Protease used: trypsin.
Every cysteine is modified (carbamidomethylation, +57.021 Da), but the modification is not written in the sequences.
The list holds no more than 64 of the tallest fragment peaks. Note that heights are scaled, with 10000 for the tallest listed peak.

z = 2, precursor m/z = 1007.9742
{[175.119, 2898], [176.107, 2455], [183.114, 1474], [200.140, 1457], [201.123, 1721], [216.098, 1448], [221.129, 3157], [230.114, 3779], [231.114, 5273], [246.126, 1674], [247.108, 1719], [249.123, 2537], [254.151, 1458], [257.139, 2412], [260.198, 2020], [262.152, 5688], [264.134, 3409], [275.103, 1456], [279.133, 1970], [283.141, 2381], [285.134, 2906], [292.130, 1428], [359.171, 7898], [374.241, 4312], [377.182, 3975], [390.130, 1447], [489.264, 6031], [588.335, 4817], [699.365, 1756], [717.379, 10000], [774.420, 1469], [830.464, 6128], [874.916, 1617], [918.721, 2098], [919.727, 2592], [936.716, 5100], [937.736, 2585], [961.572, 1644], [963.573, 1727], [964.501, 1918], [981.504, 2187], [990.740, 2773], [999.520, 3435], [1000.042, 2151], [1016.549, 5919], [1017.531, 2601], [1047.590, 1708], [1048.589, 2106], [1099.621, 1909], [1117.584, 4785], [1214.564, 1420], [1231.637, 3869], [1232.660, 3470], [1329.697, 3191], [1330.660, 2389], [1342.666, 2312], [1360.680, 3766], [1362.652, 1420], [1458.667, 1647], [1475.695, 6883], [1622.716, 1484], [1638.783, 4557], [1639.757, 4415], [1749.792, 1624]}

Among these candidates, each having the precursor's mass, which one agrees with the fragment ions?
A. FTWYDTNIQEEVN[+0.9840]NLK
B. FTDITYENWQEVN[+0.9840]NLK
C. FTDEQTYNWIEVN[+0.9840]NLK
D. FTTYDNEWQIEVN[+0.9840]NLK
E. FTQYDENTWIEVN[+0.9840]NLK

Answer: E
Matching the b and y ions to the spectrum gives 6 for A, 6 for B, 8 for C, 7 for D and 14 for E.

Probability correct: 95%
Fragment assignments: {"int(NT)": 216.098, "a2": 221.129, "int(TQ)": 230.114, "b2-H2O": 231.114, "b2": 249.123, "y2": 260.198, "int(QY-CO)": 264.134, "int(QY)": 292.130, "b3-H2O": 359.171, "y3": 374.241, "b3": 377.182, "y4": 489.264, "y5": 588.335, "y6-H2O": 699.365, "y6": 717.379, "y7": 830.464, "y14-H2O 2+": 874.916, "y8-NH3": 999.520, "y8": 1016.549, "y9": 1117.584, "y10": 1231.637, "y11-H2O": 1342.666, "y11": 1360.680, "y12-NH3": 1458.667, "y12": 1475.695, "y13": 1638.783, "y14-NH3": 1749.792}